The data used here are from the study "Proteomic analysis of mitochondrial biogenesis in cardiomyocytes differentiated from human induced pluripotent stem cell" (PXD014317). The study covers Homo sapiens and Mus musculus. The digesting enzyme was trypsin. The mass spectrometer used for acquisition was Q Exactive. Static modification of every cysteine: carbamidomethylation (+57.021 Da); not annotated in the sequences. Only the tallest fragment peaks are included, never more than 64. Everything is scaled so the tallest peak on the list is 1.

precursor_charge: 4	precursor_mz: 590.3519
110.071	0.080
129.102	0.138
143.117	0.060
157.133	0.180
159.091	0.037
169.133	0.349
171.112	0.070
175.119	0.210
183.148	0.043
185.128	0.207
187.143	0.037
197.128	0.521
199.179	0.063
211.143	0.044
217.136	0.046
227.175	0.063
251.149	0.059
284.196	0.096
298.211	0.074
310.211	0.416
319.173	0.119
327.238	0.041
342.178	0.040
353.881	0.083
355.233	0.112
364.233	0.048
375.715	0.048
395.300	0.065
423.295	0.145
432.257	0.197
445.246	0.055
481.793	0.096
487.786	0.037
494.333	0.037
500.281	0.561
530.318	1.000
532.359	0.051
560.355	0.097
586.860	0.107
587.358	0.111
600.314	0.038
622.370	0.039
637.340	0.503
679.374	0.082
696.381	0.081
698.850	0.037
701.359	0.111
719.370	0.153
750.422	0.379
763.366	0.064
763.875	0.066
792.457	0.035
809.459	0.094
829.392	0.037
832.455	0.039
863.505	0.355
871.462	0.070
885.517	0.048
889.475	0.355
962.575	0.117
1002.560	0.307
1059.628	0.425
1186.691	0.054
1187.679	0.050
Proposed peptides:
#1 KWTTTTLGLLAIPVIIHPIDR (99%)
PTMs: none
Monoisotopic mass: 2357.3835 Da
Backbone bonds with an ion: 12 of 20
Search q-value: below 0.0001
Protein: Mitochondrial fission process protein 1 (Mtfp1, Q9CRB8)
Location: 123-143
Organism: Mus musculus
Stretches of unproven order: K1-T6, L10-A11, P18-D20
Fragment matches:
110.071	0.080 [imm. H]
129.102	0.138 [?]
143.117	0.060 [int. LG-CO]
157.133	0.180 [int. LA-CO]
159.091	0.037 [imm. W]
169.133	0.349 [int. PV-CO]
171.112	0.070 [int. LG]
175.119	0.210 [y1]
183.148	0.043 [int. IP-CO]
185.128	0.207 [int. LA]
187.143	0.037 [?]
197.128	0.521 [int. PV]
199.179	0.063 [int. LL-CO]
211.143	0.044 [int. IP]
217.136	0.046 [?]
227.175	0.063 [int. LL]
251.149	0.059 [int. IH]
284.196	0.096 [int. LGL]
298.211	0.074 [int. LLA]
310.211	0.416 [int. IPV]
319.173	0.119 [y5++]
327.238	0.041 [?]
342.178	0.040 [?]
353.881	0.083 [y9+++]
355.233	0.112 [int. GLLA]
364.233	0.048 [int. IIH]
375.715	0.048 [y6++]
395.300	0.065 [?]
423.295	0.145 [int. IPVI]
432.257	0.197 [y7++]
445.246	0.055 [b8++]
481.793	0.096 [y8++]
487.786	0.037 [?]
494.333	0.037 [?]
500.281	0.561 [y4]
530.318	1.000 [y9++]
532.359	0.051 [?]
560.355	0.097 [int. PVIIH]
586.860	0.107 [y10++]
587.358	0.111 [y10++ M+1]
600.314	0.038 [b5-H2O]
622.370	0.039 [?]
637.340	0.503 [y5]
679.374	0.082 [?]
696.381	0.081 [?]
698.850	0.037 [?]
701.359	0.111 [b6-H2O]
719.370	0.153 [b6]
750.422	0.379 [y6]
763.366	0.064 [?]
763.875	0.066 [?]
792.457	0.035 [?]
809.459	0.094 [?]
829.392	0.037 [?]
832.455	0.039 [b7]
863.505	0.355 [y7]
871.462	0.070 [b8-H2O]
885.517	0.048 [?]
889.475	0.355 [b8]
962.575	0.117 [y8]
1002.560	0.307 [b9]
1059.628	0.425 [y9]
1186.691	0.054 [?]
1187.679	0.050 [?]
Apparently also in the isolation window: VHIAGAFIVALGVAAAYK (3+), giving y7 (679.374), b7 (696.381), y8 (792.457), b8 (809.459)